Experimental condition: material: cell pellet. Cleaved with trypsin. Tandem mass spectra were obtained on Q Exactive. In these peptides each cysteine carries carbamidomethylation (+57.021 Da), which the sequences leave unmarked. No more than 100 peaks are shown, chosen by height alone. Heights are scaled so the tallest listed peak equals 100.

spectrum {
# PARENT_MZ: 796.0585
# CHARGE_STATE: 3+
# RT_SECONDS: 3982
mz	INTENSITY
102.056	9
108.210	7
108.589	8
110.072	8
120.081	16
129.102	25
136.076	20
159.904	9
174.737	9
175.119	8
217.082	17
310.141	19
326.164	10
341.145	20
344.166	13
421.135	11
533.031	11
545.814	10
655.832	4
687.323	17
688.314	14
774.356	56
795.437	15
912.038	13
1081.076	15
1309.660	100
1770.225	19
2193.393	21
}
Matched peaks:
| m/z | ion |
|---|---|
| 1309.660 | y12 |
| 774.356 | y7 |
| 136.076 | Imm-Y |
| 310.141 | int. PPD |
| 217.082 | b2 |
| 687.323 | y6 |
| 344.166 | y6^2+ |
| 102.056 | Imm-E |
| 175.119 | y1 |
ID: TDELSYIPGTPPDLISPPTGCR [60%]
Precursor neutral mass: 2385.154 Da